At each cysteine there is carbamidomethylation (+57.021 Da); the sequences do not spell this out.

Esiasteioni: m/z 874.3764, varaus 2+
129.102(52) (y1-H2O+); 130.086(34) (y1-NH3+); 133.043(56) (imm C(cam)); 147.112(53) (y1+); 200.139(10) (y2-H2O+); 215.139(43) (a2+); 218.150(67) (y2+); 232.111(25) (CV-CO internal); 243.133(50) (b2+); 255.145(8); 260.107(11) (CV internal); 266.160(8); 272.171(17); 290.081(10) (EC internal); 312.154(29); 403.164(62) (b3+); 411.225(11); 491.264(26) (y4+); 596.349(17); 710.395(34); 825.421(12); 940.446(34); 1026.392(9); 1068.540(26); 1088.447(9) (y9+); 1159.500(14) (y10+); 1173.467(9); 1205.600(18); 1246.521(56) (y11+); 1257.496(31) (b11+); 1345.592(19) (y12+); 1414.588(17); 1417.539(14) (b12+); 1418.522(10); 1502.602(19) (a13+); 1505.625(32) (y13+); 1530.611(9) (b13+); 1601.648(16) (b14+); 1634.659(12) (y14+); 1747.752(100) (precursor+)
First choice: IECVSAETTEDCIAK with a sodium ion in place of a proton (+21.982 Da); the site is not settled (confidence 90%)
Taxon: Homo sapiens
Measured neutral mass: 1746.738 Da

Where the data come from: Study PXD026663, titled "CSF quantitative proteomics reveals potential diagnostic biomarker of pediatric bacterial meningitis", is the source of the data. Species: Homo sapiens. Digestion was done with trypsin. The mass spectrometer was Q Exactive. Fragments with a clear isotope pattern were recalculated as singly charged ions.